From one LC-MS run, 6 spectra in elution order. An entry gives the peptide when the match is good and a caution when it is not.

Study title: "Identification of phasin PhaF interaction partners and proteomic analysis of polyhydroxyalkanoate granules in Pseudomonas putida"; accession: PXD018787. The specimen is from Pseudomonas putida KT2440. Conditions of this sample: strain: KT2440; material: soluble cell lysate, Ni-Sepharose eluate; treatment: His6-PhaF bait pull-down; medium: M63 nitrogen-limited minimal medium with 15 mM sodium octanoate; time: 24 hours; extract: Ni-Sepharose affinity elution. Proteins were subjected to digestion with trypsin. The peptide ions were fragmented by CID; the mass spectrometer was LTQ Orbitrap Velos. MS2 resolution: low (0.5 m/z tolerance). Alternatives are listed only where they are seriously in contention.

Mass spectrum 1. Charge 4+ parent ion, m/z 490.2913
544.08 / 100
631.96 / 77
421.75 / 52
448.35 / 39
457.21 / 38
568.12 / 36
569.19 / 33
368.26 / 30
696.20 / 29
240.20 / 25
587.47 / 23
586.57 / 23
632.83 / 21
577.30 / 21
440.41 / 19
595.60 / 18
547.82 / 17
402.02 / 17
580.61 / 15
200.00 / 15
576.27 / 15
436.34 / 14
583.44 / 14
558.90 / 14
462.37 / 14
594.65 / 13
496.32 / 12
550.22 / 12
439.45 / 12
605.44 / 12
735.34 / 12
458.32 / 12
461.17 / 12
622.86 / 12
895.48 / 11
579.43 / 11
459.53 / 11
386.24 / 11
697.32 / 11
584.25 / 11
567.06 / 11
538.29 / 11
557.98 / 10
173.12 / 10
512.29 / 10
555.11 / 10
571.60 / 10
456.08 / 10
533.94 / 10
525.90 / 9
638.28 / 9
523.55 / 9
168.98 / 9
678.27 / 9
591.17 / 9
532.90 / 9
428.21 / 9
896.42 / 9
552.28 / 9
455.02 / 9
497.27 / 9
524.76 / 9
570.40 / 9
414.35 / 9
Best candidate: AEKPAAKPAAKPAAAKPAAAK (prob. 99%)
Theoretical neutral mass: 1957.1473 Da
Explained intensity: 43%
Cleavages seen: 9 of 20
Protein match: Polyhydroxyalkanoate granule-associated protein GA2 (PP_5007, Q88D21)
Matched peaks:
544.08 / 100 [y18(3+)]
631.96 / 77 [y14(2+)]
421.75 / 52 [y14(3+)]
448.35 / 39 [y10(2+)]
457.21 / 38 [y5]
568.12 / 36 [b6]
569.19 / 33 [none]
368.26 / 30 [none]
696.20 / 29 [b7 or y15(2+)]
240.20 / 25 [none]
587.47 / 23 [none]
586.57 / 23 [none]
632.83 / 21 [none]
577.30 / 21 [none]
440.41 / 19 [none]
595.60 / 18 [none]
547.82 / 17 [y12(2+)]
402.02 / 17 [none]
580.61 / 15 [b12(2+)]
200.00 / 15 [y2-H2O]
576.27 / 15 [none]
436.34 / 14 [none]
583.44 / 14 [y13(2+)]
558.90 / 14 [none]
462.37 / 14 [none]
594.65 / 13 [none]
496.32 / 12 [none]
550.22 / 12 [none]
439.45 / 12 [none]
605.44 / 12 [none]
735.34 / 12 [none]
458.32 / 12 [y5 M+1]
461.17 / 12 [none]
622.86 / 12 [none]
895.48 / 11 [y10]
579.43 / 11 [none]
459.53 / 11 [none]
386.24 / 11 [none]
697.32 / 11 [none]
584.25 / 11 [none]
567.06 / 11 [none]
538.29 / 11 [none]
557.98 / 10 [none]
173.12 / 10 [none]
512.29 / 10 [y11(2+)]
555.11 / 10 [none]
571.60 / 10 [none]
456.08 / 10 [none]
533.94 / 10 [none]
525.90 / 9 [none]
638.28 / 9 [y7-H2O]
523.55 / 9 [none]
168.98 / 9 [none]
678.27 / 9 [b7-H2O or b15-H2O(2+)]
591.17 / 9 [none]
532.90 / 9 [none]
428.21 / 9 [none]
896.42 / 9 [none]
552.28 / 9 [none]
455.02 / 9 [none]
497.27 / 9 [none]
524.76 / 9 [none]
570.40 / 9 [none]
414.35 / 9 [none]

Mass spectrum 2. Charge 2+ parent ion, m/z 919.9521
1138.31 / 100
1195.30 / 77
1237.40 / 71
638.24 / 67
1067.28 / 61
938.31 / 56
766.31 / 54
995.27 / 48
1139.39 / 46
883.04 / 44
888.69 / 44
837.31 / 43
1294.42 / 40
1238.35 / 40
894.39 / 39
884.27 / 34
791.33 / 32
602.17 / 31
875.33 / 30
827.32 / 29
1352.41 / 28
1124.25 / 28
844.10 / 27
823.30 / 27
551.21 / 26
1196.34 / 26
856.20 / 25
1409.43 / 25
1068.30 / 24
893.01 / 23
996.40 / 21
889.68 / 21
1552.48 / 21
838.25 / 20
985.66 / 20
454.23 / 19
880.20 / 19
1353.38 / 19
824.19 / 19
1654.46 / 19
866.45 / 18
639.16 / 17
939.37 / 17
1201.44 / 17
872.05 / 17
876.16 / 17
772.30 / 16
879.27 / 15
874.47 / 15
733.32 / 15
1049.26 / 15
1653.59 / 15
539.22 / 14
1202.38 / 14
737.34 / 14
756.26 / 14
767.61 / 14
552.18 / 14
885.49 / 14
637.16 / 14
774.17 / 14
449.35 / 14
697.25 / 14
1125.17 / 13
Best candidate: [+57.0215]-KTAEDVAETAKSSTTSR (prob. 75%); alternatively K[+57.0215]TAEDVAETAKSSTTSR (prob. 10%)
Protein match: Polyhydroxyalkanoate granule-associated protein GA2 (PP_5007, Q88D21)
Matched peaks, assuming the first:
1138.31 / 100 [y11]
1195.30 / 77 [none]
1237.40 / 71 [y12]
638.24 / 67 [y6]
1067.28 / 61 [y10]
938.31 / 56 [y9]
766.31 / 54 [y7]
995.27 / 48 [none]
1139.39 / 46 [y11 M+1]
883.04 / 44 [none]
888.69 / 44 [none]
837.31 / 43 [y8]
1294.42 / 40 [none]
1238.35 / 40 [y12 M+1]
894.39 / 39 [none]
884.27 / 34 [none]
791.33 / 32 [none]
602.17 / 31 [b5]
875.33 / 30 [none]
827.32 / 29 [y16(2+)]
1352.41 / 28 [y13]
1124.25 / 28 [none]
844.10 / 27 [none]
823.30 / 27 [none]
551.21 / 26 [y5]
1196.34 / 26 [none]
856.20 / 25 [none]
1409.43 / 25 [none]
1068.30 / 24 [y10 M+1]
893.01 / 23 [none]
996.40 / 21 [none]
889.68 / 21 [none]
1552.48 / 21 [y15]
838.25 / 20 [y8 M+1]
985.66 / 20 [none]
454.23 / 19 [none]
880.20 / 19 [none]
1353.38 / 19 [y13 M+1]
824.19 / 19 [none]
1654.46 / 19 [y16 M+1]
866.45 / 18 [none]
639.16 / 17 [y6 M+1]
939.37 / 17 [y9 M+1]
1201.44 / 17 [b11]
872.05 / 17 [none]
876.16 / 17 [none]
772.30 / 16 [b7]
879.27 / 15 [none]
874.47 / 15 [none]
733.32 / 15 [none]
1049.26 / 15 [none]
1653.59 / 15 [y16]
539.22 / 14 [none]
1202.38 / 14 [b11 M+1]
737.34 / 14 [none]
756.26 / 14 [none]
767.61 / 14 [none]
552.18 / 14 [none]
885.49 / 14 [none]
637.16 / 14 [none]
774.17 / 14 [none]
449.35 / 14 [none]
697.25 / 14 [none]
1125.17 / 13 [none]

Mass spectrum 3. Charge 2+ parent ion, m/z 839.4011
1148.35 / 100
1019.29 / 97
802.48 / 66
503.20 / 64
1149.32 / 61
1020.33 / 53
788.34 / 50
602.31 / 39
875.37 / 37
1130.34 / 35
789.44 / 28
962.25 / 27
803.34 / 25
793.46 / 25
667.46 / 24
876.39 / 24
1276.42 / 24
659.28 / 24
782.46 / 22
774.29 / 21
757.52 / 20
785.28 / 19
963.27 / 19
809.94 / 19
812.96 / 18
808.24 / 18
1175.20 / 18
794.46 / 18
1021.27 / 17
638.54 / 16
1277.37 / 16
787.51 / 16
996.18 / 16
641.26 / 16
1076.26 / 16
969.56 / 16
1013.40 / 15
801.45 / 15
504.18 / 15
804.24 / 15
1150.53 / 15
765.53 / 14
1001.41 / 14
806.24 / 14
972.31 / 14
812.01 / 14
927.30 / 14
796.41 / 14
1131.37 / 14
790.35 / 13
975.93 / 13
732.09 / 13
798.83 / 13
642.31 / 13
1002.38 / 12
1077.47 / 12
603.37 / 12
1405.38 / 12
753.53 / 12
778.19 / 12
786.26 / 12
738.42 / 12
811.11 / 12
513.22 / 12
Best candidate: NTE[+57.0215]KEGSSWVGGIEK (prob. 45%); alternatively NTEK[+57.0215]EGSSWVGGIEK (prob. 20%); alternatively [+57.0215]-NTEKEGSSWVGGIEK (prob. 10%)
Matched peaks, assuming the first:
1148.35 / 100 [y11]
1019.29 / 97 [y10]
802.48 / 66 [none]
503.20 / 64 [y5]
1149.32 / 61 [y11 M+1]
1020.33 / 53 [y10 M+1]
788.34 / 50 [y7]
602.31 / 39 [y6]
875.37 / 37 [y8]
1130.34 / 35 [none]
789.44 / 28 [y7 M+1]
962.25 / 27 [y9]
803.34 / 25 [none]
793.46 / 25 [none]
667.46 / 24 [none]
876.39 / 24 [y8 M+1]
1276.42 / 24 [y12]
659.28 / 24 [b5]
782.46 / 22 [y14(2+)]
774.29 / 21 [none]
757.52 / 20 [none]
785.28 / 19 [b7-H2O]
963.27 / 19 [y9 M+1]
809.94 / 19 [none]
812.96 / 18 [none]
808.24 / 18 [none]
1175.20 / 18 [none]
794.46 / 18 [none]
1021.27 / 17 [none]
638.54 / 16 [none]
1277.37 / 16 [y12 M+1]
787.51 / 16 [none]
996.18 / 16 [none]
641.26 / 16 [b5-H2O]
1076.26 / 16 [b9]
969.56 / 16 [none]
1013.40 / 15 [none]
801.45 / 15 [none]
504.18 / 15 [y5 M+1]
804.24 / 15 [none]
1150.53 / 15 [none]
765.53 / 14 [none]
1001.41 / 14 [y10-H2O]
806.24 / 14 [none]
972.31 / 14 [none]
812.01 / 14 [none]
927.30 / 14 [none]
796.41 / 14 [none]
1131.37 / 14 [none]
790.35 / 13 [none]
975.93 / 13 [none]
732.09 / 13 [none]
798.83 / 13 [none]
642.31 / 13 [none]
1002.38 / 12 [none]
1077.47 / 12 [none]
603.37 / 12 [y6 M+1]
1405.38 / 12 [none]
753.53 / 12 [none]
778.19 / 12 [none]
786.26 / 12 [none]
738.42 / 12 [none]
811.11 / 12 [none]
513.22 / 12 [b4-NH3]

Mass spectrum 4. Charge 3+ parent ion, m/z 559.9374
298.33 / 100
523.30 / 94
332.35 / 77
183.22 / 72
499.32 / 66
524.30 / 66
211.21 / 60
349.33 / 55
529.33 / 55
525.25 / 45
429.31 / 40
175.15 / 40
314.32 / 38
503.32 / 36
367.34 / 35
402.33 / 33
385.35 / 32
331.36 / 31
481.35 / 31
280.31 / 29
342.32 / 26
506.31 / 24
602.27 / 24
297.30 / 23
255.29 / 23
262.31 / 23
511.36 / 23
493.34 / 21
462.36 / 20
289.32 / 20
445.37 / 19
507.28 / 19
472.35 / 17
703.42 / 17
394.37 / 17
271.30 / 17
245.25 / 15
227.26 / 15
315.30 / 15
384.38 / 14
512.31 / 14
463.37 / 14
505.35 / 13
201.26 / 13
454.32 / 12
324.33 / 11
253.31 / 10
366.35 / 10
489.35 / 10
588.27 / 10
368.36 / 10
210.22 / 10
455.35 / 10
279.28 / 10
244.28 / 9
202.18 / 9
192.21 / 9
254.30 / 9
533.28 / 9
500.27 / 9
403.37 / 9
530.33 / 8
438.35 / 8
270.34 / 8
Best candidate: [+57.0215]-NTEKEGSSWVGGIEK (prob. 70%)
Matched peaks:
298.33 / 100 [none]
523.30 / 94 [none]
332.35 / 77 [none]
183.22 / 72 [none]
499.32 / 66 [none]
524.30 / 66 [none]
211.21 / 60 [none]
349.33 / 55 [none]
529.33 / 55 [none]
525.25 / 45 [none]
429.31 / 40 [none]
175.15 / 40 [none]
314.32 / 38 [none]
503.32 / 36 [y5]
367.34 / 35 [none]
402.33 / 33 [b7(2+) or b3]
385.35 / 32 [none]
331.36 / 31 [none]
481.35 / 31 [none]
280.31 / 29 [none]
342.32 / 26 [none]
506.31 / 24 [none]
602.27 / 24 [y6]
297.30 / 23 [none]
255.29 / 23 [none]
262.31 / 23 [none]
511.36 / 23 [none]
493.34 / 21 [none]
462.36 / 20 [none]
289.32 / 20 [none]
445.37 / 19 [none]
507.28 / 19 [none]
472.35 / 17 [none]
703.42 / 17 [y13(2+)]
394.37 / 17 [none]
271.30 / 17 [none]
245.25 / 15 [none]
227.26 / 15 [none]
315.30 / 15 [none]
384.38 / 14 [none]
512.31 / 14 [none]
463.37 / 14 [none]
505.35 / 13 [none]
201.26 / 13 [none]
454.32 / 12 [none]
324.33 / 11 [none]
253.31 / 10 [none]
366.35 / 10 [none]
489.35 / 10 [none]
588.27 / 10 [b10(2+)]
368.36 / 10 [none]
210.22 / 10 [none]
455.35 / 10 [none]
279.28 / 10 [none]
244.28 / 9 [none]
202.18 / 9 [none]
192.21 / 9 [none]
254.30 / 9 [none]
533.28 / 9 [none]
500.27 / 9 [none]
403.37 / 9 [none]
530.33 / 8 [none]
438.35 / 8 [y8(2+)]
270.34 / 8 [none]

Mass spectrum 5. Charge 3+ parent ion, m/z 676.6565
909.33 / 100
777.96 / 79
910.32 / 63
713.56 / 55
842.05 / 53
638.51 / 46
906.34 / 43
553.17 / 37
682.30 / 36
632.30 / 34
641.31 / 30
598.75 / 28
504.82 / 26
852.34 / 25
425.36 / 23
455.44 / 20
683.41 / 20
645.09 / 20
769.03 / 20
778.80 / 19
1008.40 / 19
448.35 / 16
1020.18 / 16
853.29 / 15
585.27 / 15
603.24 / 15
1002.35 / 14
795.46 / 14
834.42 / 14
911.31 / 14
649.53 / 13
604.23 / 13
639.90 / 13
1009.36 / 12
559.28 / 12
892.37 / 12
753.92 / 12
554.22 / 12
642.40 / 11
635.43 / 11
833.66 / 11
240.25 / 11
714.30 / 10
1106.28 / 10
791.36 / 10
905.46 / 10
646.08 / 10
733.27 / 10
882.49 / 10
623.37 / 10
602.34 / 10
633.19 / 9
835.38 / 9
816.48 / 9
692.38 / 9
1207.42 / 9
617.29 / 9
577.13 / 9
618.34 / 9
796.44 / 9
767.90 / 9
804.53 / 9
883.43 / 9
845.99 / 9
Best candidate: N[+0.9840]TEKEGSSWVGGIEKYSR (prob. 98%)
Theoretical neutral mass: 2026.9596 Da
Explained intensity: 57%
Cleavages seen: 12 of 17
Protein match: Polyhydroxyalkanoate granule-associated protein GA2 (PP_5007, Q88D21)
Matched peaks:
909.33 / 100 [y8]
777.96 / 79 [y14(2+)]
910.32 / 63 [y8 M+1]
713.56 / 55 [y13(2+)]
842.05 / 53 [y15(2+)]
638.51 / 46 [y17(3+)]
906.34 / 43 [y16(2+)]
553.17 / 37 [y4]
682.30 / 36 [y5]
632.30 / 34 [none]
641.31 / 30 [y11(2+)]
598.75 / 28 [none]
504.82 / 26 [y9(2+)]
852.34 / 25 [y7]
425.36 / 23 [none]
455.44 / 20 [none]
683.41 / 20 [y5 M+1]
645.09 / 20 [none]
769.03 / 20 [none]
778.80 / 19 [none]
1008.40 / 19 [y9]
448.35 / 16 [none]
1020.18 / 16 [none]
853.29 / 15 [y7 M+1]
585.27 / 15 [none]
603.24 / 15 [b5]
1002.35 / 14 [none]
795.46 / 14 [y6]
834.42 / 14 [none]
911.31 / 14 [none]
649.53 / 13 [none]
604.23 / 13 [none]
639.90 / 13 [none]
1009.36 / 12 [y9 M+1]
559.28 / 12 [none]
892.37 / 12 [y8-NH3]
753.92 / 12 [none]
554.22 / 12 [y4 M+1]
642.40 / 11 [none]
635.43 / 11 [none]
833.66 / 11 [none]
240.25 / 11 [none]
714.30 / 10 [none]
1106.28 / 10 [none]
791.36 / 10 [none]
905.46 / 10 [none]
646.08 / 10 [none]
733.27 / 10 [none]
882.49 / 10 [none]
623.37 / 10 [none]
602.34 / 10 [none]
633.19 / 9 [none]
835.38 / 9 [none]
816.48 / 9 [none]
692.38 / 9 [none]
1207.42 / 9 [none]
617.29 / 9 [b12(2+)]
577.13 / 9 [none]
618.34 / 9 [none]
796.44 / 9 [y6 M+1]
767.90 / 9 [none]
804.53 / 9 [none]
883.43 / 9 [none]
845.99 / 9 [none]

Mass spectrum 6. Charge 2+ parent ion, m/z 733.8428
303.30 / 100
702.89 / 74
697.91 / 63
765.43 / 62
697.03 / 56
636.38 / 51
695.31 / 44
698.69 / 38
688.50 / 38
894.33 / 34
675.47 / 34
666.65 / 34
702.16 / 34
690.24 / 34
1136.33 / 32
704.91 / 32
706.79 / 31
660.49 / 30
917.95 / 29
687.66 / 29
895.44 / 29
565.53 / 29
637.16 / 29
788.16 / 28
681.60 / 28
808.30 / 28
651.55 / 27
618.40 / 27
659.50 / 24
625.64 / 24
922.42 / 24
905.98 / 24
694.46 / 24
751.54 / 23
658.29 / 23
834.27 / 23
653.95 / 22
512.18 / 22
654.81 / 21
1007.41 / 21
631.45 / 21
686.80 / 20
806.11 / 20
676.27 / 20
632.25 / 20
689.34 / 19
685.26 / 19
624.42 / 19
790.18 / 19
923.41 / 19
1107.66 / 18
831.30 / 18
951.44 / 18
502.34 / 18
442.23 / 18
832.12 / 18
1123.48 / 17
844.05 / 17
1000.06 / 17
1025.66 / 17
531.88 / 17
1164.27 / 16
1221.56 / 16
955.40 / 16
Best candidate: [+57.0215]-WSELEEAFDKR (prob. 65%)
Matched peaks:
303.30 / 100 [y2]
702.89 / 74 [none]
697.91 / 63 [none]
765.43 / 62 [y6]
697.03 / 56 [none]
636.38 / 51 [y5]
695.31 / 44 [none]
698.69 / 38 [none]
688.50 / 38 [none]
894.33 / 34 [y7]
675.47 / 34 [none]
666.65 / 34 [none]
702.16 / 34 [b5]
690.24 / 34 [none]
1136.33 / 32 [y9]
704.91 / 32 [none]
706.79 / 31 [none]
660.49 / 30 [none]
917.95 / 29 [none]
687.66 / 29 [none]
895.44 / 29 [none]
565.53 / 29 [y4]
637.16 / 29 [none]
788.16 / 28 [none]
681.60 / 28 [none]
808.30 / 28 [none]
651.55 / 27 [none]
618.40 / 27 [y5-H2O]
659.50 / 24 [none]
625.64 / 24 [none]
922.42 / 24 [none]
905.98 / 24 [none]
694.46 / 24 [none]
751.54 / 23 [none]
658.29 / 23 [none]
834.27 / 23 [none]
653.95 / 22 [none]
512.18 / 22 [none]
654.81 / 21 [none]
1007.41 / 21 [y8]
631.45 / 21 [none]
686.80 / 20 [none]
806.11 / 20 [none]
676.27 / 20 [none]
632.25 / 20 [none]
689.34 / 19 [none]
685.26 / 19 [none]
624.42 / 19 [none]
790.18 / 19 [none]
923.41 / 19 [none]
1107.66 / 18 [none]
831.30 / 18 [b6]
951.44 / 18 [none]
502.34 / 18 [none]
442.23 / 18 [b3-H2O]
832.12 / 18 [none]
1123.48 / 17 [none]
844.05 / 17 [none]
1000.06 / 17 [none]
1025.66 / 17 [none]
531.88 / 17 [none]
1164.27 / 16 [none]
1221.56 / 16 [none]
955.40 / 16 [none]